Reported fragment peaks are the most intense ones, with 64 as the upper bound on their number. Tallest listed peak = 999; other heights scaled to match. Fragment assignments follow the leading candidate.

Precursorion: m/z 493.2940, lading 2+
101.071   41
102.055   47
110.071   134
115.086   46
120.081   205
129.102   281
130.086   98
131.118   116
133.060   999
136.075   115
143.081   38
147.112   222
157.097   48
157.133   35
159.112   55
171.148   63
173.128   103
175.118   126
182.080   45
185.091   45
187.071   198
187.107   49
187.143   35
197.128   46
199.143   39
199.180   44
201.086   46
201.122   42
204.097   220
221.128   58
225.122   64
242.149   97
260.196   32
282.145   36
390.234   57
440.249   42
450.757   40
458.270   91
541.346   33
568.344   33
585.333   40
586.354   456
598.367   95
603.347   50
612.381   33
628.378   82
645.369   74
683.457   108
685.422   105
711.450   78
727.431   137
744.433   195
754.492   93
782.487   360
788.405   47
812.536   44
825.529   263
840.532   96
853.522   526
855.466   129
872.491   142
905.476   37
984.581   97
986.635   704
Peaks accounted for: 147.112 (y1), 260.196 (y2), 645.369 (y5), 744.433 (y6), 242.149 (b2), 129.102 (y1-H2O), 130.086 (y1-NH3), 225.122 (b2-NH3), 101.071 (a1)
Best hit: QIVRNDIK
Confidence: more likely than not
Alternatives: IQVRNDIK (less likely)

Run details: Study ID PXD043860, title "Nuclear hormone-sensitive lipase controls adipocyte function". The sample was sourced from Homo sapiens. Protease: trypsin. Mass spectrometer: Q Exactive. Where isotope peaks gave a fragment's charge, it was converted to its singly charged m/z.